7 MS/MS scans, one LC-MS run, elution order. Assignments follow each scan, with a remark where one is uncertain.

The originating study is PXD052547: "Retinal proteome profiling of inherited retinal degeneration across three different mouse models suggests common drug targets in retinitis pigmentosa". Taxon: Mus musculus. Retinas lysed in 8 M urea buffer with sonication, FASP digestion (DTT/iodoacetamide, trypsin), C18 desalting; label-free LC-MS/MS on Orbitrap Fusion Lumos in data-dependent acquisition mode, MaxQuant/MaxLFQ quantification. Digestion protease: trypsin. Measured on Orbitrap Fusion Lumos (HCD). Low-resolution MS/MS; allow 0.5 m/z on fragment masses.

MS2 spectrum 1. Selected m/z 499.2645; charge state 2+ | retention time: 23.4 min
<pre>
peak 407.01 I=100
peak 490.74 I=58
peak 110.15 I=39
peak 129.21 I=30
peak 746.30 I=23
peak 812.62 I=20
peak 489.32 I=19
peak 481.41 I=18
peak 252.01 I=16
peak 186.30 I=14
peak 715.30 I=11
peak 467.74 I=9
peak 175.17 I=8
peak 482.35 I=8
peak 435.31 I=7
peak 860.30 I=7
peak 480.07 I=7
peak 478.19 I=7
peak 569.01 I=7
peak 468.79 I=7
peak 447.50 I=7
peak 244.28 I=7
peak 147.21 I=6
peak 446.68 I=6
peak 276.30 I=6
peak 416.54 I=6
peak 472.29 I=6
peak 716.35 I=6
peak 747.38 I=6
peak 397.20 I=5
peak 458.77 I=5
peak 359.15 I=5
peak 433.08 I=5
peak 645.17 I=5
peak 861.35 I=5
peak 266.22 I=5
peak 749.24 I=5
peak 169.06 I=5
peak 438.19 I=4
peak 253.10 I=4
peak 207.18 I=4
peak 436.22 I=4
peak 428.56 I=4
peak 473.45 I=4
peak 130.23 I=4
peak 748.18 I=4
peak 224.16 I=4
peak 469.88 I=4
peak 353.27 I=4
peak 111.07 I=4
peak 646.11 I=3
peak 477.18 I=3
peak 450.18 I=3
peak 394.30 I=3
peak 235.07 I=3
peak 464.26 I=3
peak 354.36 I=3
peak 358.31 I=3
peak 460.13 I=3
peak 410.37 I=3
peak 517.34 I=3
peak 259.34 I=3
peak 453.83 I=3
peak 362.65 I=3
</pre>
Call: HNTQQLTR
Assignment confidence: 99%
Next best: none close
Theoretical neutral mass: 996.5101 Da
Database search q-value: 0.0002
What each peak is:
<pre>
peak 407.01 I=100 n/a
peak 490.74 I=58 n/a
peak 110.15 I=39 n/a
peak 129.21 I=30 n/a
peak 746.30 I=23 y6
peak 812.62 I=20 n/a
peak 489.32 I=19 n/a
peak 481.41 I=18 b4
peak 252.01 I=16 b2
peak 186.30 I=14 n/a
peak 715.30 I=11 n/a
peak 467.74 I=9 n/a
peak 175.17 I=8 y1
peak 482.35 I=8 b4 isotope
peak 435.31 I=7 n/a
peak 860.30 I=7 n/a
peak 480.07 I=7 n/a
peak 478.19 I=7 n/a
peak 569.01 I=7 n/a
peak 468.79 I=7 n/a
peak 447.50 I=7 n/a
peak 244.28 I=7 n/a
peak 147.21 I=6 n/a
peak 446.68 I=6 n/a
peak 276.30 I=6 y2
peak 416.54 I=6 n/a
peak 472.29 I=6 n/a
peak 716.35 I=6 n/a
peak 747.38 I=6 y6 isotope
peak 397.20 I=5 n/a
peak 458.77 I=5 n/a
peak 359.15 I=5 n/a
peak 433.08 I=5 n/a
peak 645.17 I=5 n/a
peak 861.35 I=5 n/a
peak 266.22 I=5 n/a
peak 749.24 I=5 n/a
peak 169.06 I=5 n/a
peak 438.19 I=4 n/a
peak 253.10 I=4 n/a
peak 207.18 I=4 n/a
peak 436.22 I=4 n/a
peak 428.56 I=4 n/a
peak 473.45 I=4 n/a
peak 130.23 I=4 n/a
peak 748.18 I=4 n/a
peak 224.16 I=4 a2
peak 469.88 I=4 n/a
peak 353.27 I=4 b3
peak 111.07 I=4 n/a
peak 646.11 I=3 n/a
peak 477.18 I=3 n/a
peak 450.18 I=3 n/a
peak 394.30 I=3 n/a
peak 235.07 I=3 b2-NH3
peak 464.26 I=3 b4-NH3
peak 354.36 I=3 n/a
peak 358.31 I=3 n/a
peak 460.13 I=3 n/a
peak 410.37 I=3 n/a
peak 517.34 I=3 y4
peak 259.34 I=3 n/a
peak 453.83 I=3 n/a
peak 362.65 I=3 n/a
</pre>

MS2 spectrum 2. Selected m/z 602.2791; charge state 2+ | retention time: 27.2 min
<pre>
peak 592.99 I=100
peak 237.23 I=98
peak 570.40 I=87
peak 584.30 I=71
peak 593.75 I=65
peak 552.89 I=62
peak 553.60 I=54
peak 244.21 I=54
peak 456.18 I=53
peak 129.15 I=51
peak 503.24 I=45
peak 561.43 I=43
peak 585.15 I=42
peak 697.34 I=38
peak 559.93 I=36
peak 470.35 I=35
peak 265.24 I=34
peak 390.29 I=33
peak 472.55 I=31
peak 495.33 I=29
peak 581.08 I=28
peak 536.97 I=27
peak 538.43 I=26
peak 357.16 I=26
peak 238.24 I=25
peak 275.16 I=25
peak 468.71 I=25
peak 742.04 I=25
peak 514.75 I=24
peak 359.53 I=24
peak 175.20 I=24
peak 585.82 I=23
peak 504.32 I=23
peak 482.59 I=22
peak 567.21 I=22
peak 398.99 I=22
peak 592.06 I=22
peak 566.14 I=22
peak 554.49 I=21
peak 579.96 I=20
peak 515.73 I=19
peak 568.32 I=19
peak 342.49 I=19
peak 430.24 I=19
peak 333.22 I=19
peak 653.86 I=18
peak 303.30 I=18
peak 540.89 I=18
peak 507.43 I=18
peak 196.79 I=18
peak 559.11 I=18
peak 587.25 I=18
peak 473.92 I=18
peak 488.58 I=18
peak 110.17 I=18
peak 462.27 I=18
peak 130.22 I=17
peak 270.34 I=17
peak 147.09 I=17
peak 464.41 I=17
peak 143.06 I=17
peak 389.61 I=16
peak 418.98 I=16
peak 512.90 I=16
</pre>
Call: no reliable match

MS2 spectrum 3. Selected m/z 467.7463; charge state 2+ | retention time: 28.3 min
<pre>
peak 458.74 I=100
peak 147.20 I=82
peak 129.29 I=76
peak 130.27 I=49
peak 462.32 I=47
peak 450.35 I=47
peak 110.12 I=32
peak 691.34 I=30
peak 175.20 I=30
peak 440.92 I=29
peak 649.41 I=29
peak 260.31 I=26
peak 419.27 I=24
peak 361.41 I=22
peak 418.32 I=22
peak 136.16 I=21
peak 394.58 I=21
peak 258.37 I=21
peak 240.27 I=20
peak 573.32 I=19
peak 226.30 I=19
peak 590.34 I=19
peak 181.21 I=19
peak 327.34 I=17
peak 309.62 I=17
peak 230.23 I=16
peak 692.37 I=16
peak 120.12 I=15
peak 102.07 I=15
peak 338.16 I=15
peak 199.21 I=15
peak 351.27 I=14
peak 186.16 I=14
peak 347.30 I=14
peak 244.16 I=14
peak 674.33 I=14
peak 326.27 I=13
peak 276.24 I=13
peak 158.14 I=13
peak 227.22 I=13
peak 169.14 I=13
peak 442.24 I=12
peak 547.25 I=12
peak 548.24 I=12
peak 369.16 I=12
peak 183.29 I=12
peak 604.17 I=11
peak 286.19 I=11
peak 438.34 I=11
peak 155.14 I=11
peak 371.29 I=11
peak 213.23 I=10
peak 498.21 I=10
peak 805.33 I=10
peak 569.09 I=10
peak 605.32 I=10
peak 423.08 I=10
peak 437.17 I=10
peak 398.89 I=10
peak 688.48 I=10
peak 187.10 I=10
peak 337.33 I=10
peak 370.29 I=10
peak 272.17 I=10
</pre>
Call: ENTQTTIK
Assignment confidence: 99%
Next best: none close
Theoretical neutral mass: 933.4767 Da
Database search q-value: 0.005
What each peak is:
<pre>
peak 458.74 I=100 prec-H2O++
peak 147.20 I=82 y1
peak 129.29 I=76 y1-H2O
peak 130.27 I=49 n/a
peak 462.32 I=47 y4
peak 450.35 I=47 n/a
peak 110.12 I=32 n/a
peak 691.34 I=30 y6
peak 175.20 I=30 n/a
peak 440.92 I=29 n/a
peak 649.41 I=29 n/a
peak 260.31 I=26 y2
peak 419.27 I=24 n/a
peak 361.41 I=22 y3
peak 418.32 I=22 n/a
peak 136.16 I=21 n/a
peak 394.58 I=21 n/a
peak 258.37 I=21 n/a
peak 240.27 I=20 n/a
peak 573.32 I=19 n/a
peak 226.30 I=19 n/a
peak 590.34 I=19 y5
peak 181.21 I=19 n/a
peak 327.34 I=17 n/a
peak 309.62 I=17 n/a
peak 230.23 I=16 n/a
peak 692.37 I=16 y6 isotope
peak 120.12 I=15 n/a
peak 102.07 I=15 a1
peak 338.16 I=15 n/a
peak 199.21 I=15 n/a
peak 351.27 I=14 n/a
peak 186.16 I=14 n/a
peak 347.30 I=14 n/a
peak 244.16 I=14 b2
peak 674.33 I=14 n/a
peak 326.27 I=13 n/a
peak 276.24 I=13 n/a
peak 158.14 I=13 n/a
peak 227.22 I=13 n/a
peak 169.14 I=13 n/a
peak 442.24 I=12 n/a
peak 547.25 I=12 n/a
peak 548.24 I=12 n/a
peak 369.16 I=12 n/a
peak 183.29 I=12 n/a
peak 604.17 I=11 n/a
peak 286.19 I=11 n/a
peak 438.34 I=11 n/a
peak 155.14 I=11 n/a
peak 371.29 I=11 n/a
peak 213.23 I=10 n/a
peak 498.21 I=10 n/a
peak 805.33 I=10 y7
peak 569.09 I=10 n/a
peak 605.32 I=10 n/a
peak 423.08 I=10 n/a
peak 437.17 I=10 n/a
peak 398.89 I=10 n/a
peak 688.48 I=10 n/a
peak 187.10 I=10 n/a
peak 337.33 I=10 n/a
peak 370.29 I=10 n/a
peak 272.17 I=10 n/a
</pre>

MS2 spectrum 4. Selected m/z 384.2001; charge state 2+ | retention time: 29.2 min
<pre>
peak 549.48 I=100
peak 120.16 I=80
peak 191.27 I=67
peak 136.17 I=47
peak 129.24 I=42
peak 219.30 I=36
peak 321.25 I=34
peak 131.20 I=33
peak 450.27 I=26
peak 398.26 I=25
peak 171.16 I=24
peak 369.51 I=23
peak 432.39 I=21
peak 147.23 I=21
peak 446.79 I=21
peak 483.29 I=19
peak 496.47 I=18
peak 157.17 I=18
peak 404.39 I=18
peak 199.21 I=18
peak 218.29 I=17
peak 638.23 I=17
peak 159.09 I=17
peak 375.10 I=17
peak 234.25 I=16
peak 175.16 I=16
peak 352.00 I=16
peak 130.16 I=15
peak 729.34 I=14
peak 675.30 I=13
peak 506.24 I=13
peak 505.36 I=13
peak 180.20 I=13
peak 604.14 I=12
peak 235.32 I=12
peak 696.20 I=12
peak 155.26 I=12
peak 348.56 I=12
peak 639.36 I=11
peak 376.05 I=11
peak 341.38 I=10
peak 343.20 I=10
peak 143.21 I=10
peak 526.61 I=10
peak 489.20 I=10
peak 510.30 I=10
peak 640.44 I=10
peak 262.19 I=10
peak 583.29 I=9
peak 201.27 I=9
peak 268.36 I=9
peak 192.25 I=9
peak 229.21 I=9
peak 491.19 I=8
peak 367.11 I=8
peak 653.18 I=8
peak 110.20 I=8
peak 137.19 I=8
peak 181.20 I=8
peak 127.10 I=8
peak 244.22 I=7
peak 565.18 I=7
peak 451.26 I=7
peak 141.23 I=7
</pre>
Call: AFVESSK
Assignment confidence: 95%
Next best: none close
Theoretical neutral mass: 766.3861 Da
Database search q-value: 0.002
What each peak is:
<pre>
peak 549.48 I=100 y5
peak 120.16 I=80 immonium F
peak 191.27 I=67 a2
peak 136.17 I=47 n/a
peak 129.24 I=42 y1-H2O
peak 219.30 I=36 b2
peak 321.25 I=34 y3
peak 131.20 I=33 n/a
peak 450.27 I=26 y4
peak 398.26 I=25 n/a
peak 171.16 I=24 n/a
peak 369.51 I=23 n/a
peak 432.39 I=21 n/a
peak 147.23 I=21 y1
peak 446.79 I=21 n/a
peak 483.29 I=19 n/a
peak 496.47 I=18 n/a
peak 157.17 I=18 n/a
peak 404.39 I=18 n/a
peak 199.21 I=18 n/a
peak 218.29 I=17 n/a
peak 638.23 I=17 n/a
peak 159.09 I=17 n/a
peak 375.10 I=17 n/a
peak 234.25 I=16 y2
peak 175.16 I=16 n/a
peak 352.00 I=16 n/a
peak 130.16 I=15 n/a
peak 729.34 I=14 n/a
peak 675.30 I=13 n/a
peak 506.24 I=13 n/a
peak 505.36 I=13 n/a
peak 180.20 I=13 n/a
peak 604.14 I=12 n/a
peak 235.32 I=12 n/a
peak 696.20 I=12 n/a
peak 155.26 I=12 n/a
peak 348.56 I=12 n/a
peak 639.36 I=11 n/a
peak 376.05 I=11 n/a
peak 341.38 I=10 n/a
peak 343.20 I=10 n/a
peak 143.21 I=10 n/a
peak 526.61 I=10 n/a
peak 489.20 I=10 n/a
peak 510.30 I=10 n/a
peak 640.44 I=10 n/a
peak 262.19 I=10 n/a
peak 583.29 I=9 n/a
peak 201.27 I=9 b2-H2O
peak 268.36 I=9 n/a
peak 192.25 I=9 n/a
peak 229.21 I=9 n/a
peak 491.19 I=8 n/a
peak 367.11 I=8 n/a
peak 653.18 I=8 n/a
peak 110.20 I=8 n/a
peak 137.19 I=8 n/a
peak 181.20 I=8 n/a
peak 127.10 I=8 n/a
peak 244.22 I=7 n/a
peak 565.18 I=7 n/a
peak 451.26 I=7 y4 isotope
peak 141.23 I=7 n/a
</pre>

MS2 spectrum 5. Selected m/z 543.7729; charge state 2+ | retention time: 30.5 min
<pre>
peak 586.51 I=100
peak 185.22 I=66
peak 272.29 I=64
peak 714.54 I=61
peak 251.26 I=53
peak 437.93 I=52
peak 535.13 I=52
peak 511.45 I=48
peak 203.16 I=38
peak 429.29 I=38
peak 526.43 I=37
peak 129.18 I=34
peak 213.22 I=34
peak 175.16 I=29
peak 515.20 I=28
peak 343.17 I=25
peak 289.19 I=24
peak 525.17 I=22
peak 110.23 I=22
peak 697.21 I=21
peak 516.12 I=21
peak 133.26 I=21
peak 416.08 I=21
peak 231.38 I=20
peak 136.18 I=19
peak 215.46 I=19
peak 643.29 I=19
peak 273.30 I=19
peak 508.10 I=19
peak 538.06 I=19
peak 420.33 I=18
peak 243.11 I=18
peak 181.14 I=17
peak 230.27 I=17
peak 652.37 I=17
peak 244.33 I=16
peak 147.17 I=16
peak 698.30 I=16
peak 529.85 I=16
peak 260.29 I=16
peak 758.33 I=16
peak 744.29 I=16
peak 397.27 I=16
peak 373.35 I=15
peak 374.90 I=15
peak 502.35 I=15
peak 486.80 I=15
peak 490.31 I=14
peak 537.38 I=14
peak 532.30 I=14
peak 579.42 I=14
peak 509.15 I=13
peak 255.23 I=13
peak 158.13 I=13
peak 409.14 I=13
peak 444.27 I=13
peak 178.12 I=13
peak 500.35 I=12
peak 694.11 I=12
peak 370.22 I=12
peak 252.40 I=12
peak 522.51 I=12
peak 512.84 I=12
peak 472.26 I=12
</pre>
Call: LVC[Carbamidomethyl]QGGEAPR
Assignment confidence: 99%
Next best: none close
Theoretical neutral mass: 1085.5288 Da
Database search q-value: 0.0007
What each peak is:
<pre>
peak 586.51 I=100 y6
peak 185.22 I=66 a2
peak 272.29 I=64 y2
peak 714.54 I=61 y7
peak 251.26 I=53 n/a
peak 437.93 I=52 y8++
peak 535.13 I=52 prec-H2O++
peak 511.45 I=48 n/a
peak 203.16 I=38 n/a
peak 429.29 I=38 n/a
peak 526.43 I=37 n/a
peak 129.18 I=34 n/a
peak 213.22 I=34 b2
peak 175.16 I=29 y1
peak 515.20 I=28 n/a
peak 343.17 I=25 y3
peak 289.19 I=24 n/a
peak 525.17 I=22 n/a
peak 110.23 I=22 n/a
peak 697.21 I=21 n/a
peak 516.12 I=21 n/a
peak 133.26 I=21 n/a
peak 416.08 I=21 n/a
peak 231.38 I=20 n/a
peak 136.18 I=19 n/a
peak 215.46 I=19 n/a
peak 643.29 I=19 n/a
peak 273.30 I=19 n/a
peak 508.10 I=19 n/a
peak 538.06 I=19 n/a
peak 420.33 I=18 n/a
peak 243.11 I=18 n/a
peak 181.14 I=17 n/a
peak 230.27 I=17 n/a
peak 652.37 I=17 n/a
peak 244.33 I=16 n/a
peak 147.17 I=16 n/a
peak 698.30 I=16 n/a
peak 529.85 I=16 n/a
peak 260.29 I=16 n/a
peak 758.33 I=16 n/a
peak 744.29 I=16 b7
peak 397.27 I=16 n/a
peak 373.35 I=15 b3
peak 374.90 I=15 n/a
peak 502.35 I=15 n/a
peak 486.80 I=15 n/a
peak 490.31 I=14 n/a
peak 537.38 I=14 n/a
peak 532.30 I=14 n/a
peak 579.42 I=14 n/a
peak 509.15 I=13 n/a
peak 255.23 I=13 y2-NH3
peak 158.13 I=13 y1-NH3
peak 409.14 I=13 n/a
peak 444.27 I=13 n/a
peak 178.12 I=13 n/a
peak 500.35 I=12 n/a
peak 694.11 I=12 n/a
peak 370.22 I=12 n/a
peak 252.40 I=12 n/a
peak 522.51 I=12 n/a
peak 512.84 I=12 n/a
peak 472.26 I=12 y4
</pre>

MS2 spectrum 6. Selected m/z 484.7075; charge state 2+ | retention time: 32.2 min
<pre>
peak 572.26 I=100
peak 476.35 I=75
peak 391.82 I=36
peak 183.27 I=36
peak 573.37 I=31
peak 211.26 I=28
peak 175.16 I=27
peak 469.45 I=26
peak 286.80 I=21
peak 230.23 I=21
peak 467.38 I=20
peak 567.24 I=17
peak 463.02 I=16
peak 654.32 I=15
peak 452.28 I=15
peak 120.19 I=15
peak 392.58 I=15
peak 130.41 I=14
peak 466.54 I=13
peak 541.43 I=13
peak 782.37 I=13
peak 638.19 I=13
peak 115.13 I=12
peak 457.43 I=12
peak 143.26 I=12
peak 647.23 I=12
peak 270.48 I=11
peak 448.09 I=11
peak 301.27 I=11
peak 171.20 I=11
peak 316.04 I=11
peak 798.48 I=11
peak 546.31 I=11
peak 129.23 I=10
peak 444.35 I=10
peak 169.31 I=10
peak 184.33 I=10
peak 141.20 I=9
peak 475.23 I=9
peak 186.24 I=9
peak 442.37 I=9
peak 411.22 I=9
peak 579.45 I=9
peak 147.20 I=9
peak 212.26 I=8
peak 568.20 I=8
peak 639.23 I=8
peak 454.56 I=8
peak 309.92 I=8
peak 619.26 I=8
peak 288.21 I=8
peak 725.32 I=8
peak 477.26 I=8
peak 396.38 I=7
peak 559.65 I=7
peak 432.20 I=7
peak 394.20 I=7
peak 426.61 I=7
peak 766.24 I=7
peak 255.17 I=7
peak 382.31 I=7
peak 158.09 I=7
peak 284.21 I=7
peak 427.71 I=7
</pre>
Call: [Acetyl]-SGGSADYNR
Assignment confidence: 95%
Next best: none close
Theoretical neutral mass: 967.3995 Da
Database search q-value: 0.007
What each peak is:
<pre>
peak 572.26 I=100 n/a
peak 476.35 I=75 n/a
peak 391.82 I=36 y7++
peak 183.27 I=36 n/a
peak 573.37 I=31 n/a
peak 211.26 I=28 n/a
peak 175.16 I=27 y1
peak 469.45 I=26 n/a
peak 286.80 I=21 n/a
peak 230.23 I=21 n/a
peak 467.38 I=20 n/a
peak 567.24 I=17 y4
peak 463.02 I=16 n/a
peak 654.32 I=15 n/a
peak 452.28 I=15 y3
peak 120.19 I=15 n/a
peak 392.58 I=15 n/a
peak 130.41 I=14 n/a
peak 466.54 I=13 n/a
peak 541.43 I=13 n/a
peak 782.37 I=13 y7
peak 638.19 I=13 y5
peak 115.13 I=12 n/a
peak 457.43 I=12 n/a
peak 143.26 I=12 n/a
peak 647.23 I=12 n/a
peak 270.48 I=11 n/a
peak 448.09 I=11 n/a
peak 301.27 I=11 n/a
peak 171.20 I=11 n/a
peak 316.04 I=11 n/a
peak 798.48 I=11 n/a
peak 546.31 I=11 n/a
peak 129.23 I=10 n/a
peak 444.35 I=10 n/a
peak 169.31 I=10 n/a
peak 184.33 I=10 n/a
peak 141.20 I=9 n/a
peak 475.23 I=9 n/a
peak 186.24 I=9 n/a
peak 442.37 I=9 n/a
peak 411.22 I=9 n/a
peak 579.45 I=9 n/a
peak 147.20 I=9 n/a
peak 212.26 I=8 n/a
peak 568.20 I=8 y4 isotope
peak 639.23 I=8 n/a
peak 454.56 I=8 n/a
peak 309.92 I=8 n/a
peak 619.26 I=8 n/a
peak 288.21 I=8 n/a
peak 725.32 I=8 y6
peak 477.26 I=8 n/a
peak 396.38 I=7 n/a
peak 559.65 I=7 n/a
peak 432.20 I=7 n/a
peak 394.20 I=7 n/a
peak 426.61 I=7 n/a
peak 766.24 I=7 a8
peak 255.17 I=7 n/a
peak 382.31 I=7 n/a
peak 158.09 I=7 y1-NH3
peak 284.21 I=7 y4++
peak 427.71 I=7 n/a
</pre>

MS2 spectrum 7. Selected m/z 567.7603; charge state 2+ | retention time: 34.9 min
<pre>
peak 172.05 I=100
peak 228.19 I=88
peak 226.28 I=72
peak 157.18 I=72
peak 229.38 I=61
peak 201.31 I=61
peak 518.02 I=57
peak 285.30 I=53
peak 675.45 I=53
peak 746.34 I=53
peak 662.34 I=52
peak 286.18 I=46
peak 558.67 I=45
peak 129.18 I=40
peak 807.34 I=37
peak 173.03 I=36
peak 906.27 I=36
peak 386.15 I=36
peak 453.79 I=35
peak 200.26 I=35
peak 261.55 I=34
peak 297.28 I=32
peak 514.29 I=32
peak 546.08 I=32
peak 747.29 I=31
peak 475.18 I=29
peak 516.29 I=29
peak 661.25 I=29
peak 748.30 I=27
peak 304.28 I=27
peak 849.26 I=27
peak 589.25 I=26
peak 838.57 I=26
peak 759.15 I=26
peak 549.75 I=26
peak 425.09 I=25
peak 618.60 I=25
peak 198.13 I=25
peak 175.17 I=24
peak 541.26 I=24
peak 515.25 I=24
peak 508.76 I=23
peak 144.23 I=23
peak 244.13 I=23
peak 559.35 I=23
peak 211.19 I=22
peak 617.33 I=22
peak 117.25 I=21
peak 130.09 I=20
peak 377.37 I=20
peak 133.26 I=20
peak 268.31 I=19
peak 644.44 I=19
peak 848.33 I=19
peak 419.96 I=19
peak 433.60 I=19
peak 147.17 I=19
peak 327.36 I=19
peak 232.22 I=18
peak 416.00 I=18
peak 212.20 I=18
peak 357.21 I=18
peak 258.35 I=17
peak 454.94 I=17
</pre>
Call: VEC[Carbamidomethyl]AEIEER
Assignment confidence: 99%
Next best: none close
Theoretical neutral mass: 1133.5023 Da
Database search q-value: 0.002
What each peak is:
<pre>
peak 172.05 I=100 n/a
peak 228.19 I=88 n/a
peak 226.28 I=72 n/a
peak 157.18 I=72 y1-H2O
peak 229.38 I=61 n/a
peak 201.31 I=61 n/a
peak 518.02 I=57 n/a
peak 285.30 I=53 n/a
peak 675.45 I=53 y5
peak 746.34 I=53 y6
peak 662.34 I=52 n/a
peak 286.18 I=46 n/a
peak 558.67 I=45 prec-H2O++
peak 129.18 I=40 n/a
peak 807.34 I=37 n/a
peak 173.03 I=36 n/a
peak 906.27 I=36 y7
peak 386.15 I=36 n/a
peak 453.79 I=35 y7++
peak 200.26 I=35 n/a
peak 261.55 I=34 n/a
peak 297.28 I=32 n/a
peak 514.29 I=32 n/a
peak 546.08 I=32 y4
peak 747.29 I=31 y6 isotope
peak 475.18 I=29 n/a
peak 516.29 I=29 n/a
peak 661.25 I=29 n/a
peak 748.30 I=27 n/a
peak 304.28 I=27 y2
peak 849.26 I=27 n/a
peak 589.25 I=26 b5
peak 838.57 I=26 n/a
peak 759.15 I=26 n/a
peak 549.75 I=26 n/a
peak 425.09 I=25 n/a
peak 618.60 I=25 n/a
peak 198.13 I=25 n/a
peak 175.17 I=24 y1
peak 541.26 I=24 n/a
peak 515.25 I=24 n/a
peak 508.76 I=23 n/a
peak 144.23 I=23 n/a
peak 244.13 I=23 n/a
peak 559.35 I=23 n/a
peak 211.19 I=22 b2-H2O
peak 617.33 I=22 n/a
peak 117.25 I=21 n/a
peak 130.09 I=20 n/a
peak 377.37 I=20 n/a
peak 133.26 I=20 n/a
peak 268.31 I=19 n/a
peak 644.44 I=19 n/a
peak 848.33 I=19 n/a
peak 419.96 I=19 n/a
peak 433.60 I=19 n/a
peak 147.17 I=19 n/a
peak 327.36 I=19 n/a
peak 232.22 I=18 n/a
peak 416.00 I=18 n/a
peak 212.20 I=18 n/a
peak 357.21 I=18 n/a
peak 258.35 I=17 n/a
peak 454.94 I=17 n/a
</pre>